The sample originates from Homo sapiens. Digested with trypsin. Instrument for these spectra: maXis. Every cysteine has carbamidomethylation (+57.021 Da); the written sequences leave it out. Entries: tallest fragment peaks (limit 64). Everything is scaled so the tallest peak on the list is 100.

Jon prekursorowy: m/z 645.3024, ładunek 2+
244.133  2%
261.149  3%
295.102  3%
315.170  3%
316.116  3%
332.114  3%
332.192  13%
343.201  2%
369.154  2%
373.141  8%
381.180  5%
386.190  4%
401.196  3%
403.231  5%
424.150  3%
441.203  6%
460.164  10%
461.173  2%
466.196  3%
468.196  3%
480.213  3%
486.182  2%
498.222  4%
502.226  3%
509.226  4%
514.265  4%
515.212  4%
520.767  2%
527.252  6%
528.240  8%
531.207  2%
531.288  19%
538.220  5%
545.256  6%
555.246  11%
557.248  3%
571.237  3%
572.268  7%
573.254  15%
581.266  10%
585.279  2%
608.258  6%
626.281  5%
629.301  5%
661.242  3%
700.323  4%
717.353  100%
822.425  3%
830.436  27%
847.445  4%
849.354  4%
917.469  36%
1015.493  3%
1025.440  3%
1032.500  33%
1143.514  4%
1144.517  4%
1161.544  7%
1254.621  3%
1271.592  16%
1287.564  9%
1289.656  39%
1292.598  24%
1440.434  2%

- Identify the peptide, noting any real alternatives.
  * GAEDSLADQAANK [high]

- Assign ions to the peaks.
  244.133 y2-NH3
315.170 y3-NH3
316.116 internal-AED
332.192 y3
373.141 b4
403.231 y4
460.164 b5
514.265 y5-NH3
531.288 y5
545.256 a6
555.246 b6-H2O
572.268 y11-H2O^2
573.254 b6
581.266 y11^2
626.281 b7-H2O
629.301 y6-NH3
700.323 y7-NH3
717.353 y7
830.436 y8
917.469 y9
1032.500 y10
1143.514 b12
1144.517 y11-NH3
1161.544 y11

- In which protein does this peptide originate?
  Serum amyloid A-2 protein (SAA2, P0DJI9), residues 90 to 102.

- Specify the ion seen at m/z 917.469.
  You are looking at y9 at m/z 917.469, which corresponds to the last 9 residues (SLADQAANK), charge 1+.

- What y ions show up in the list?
  y3, y4, y5, y7, y8, y9, y10 and y11.

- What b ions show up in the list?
  b4, b5, b6 and b12.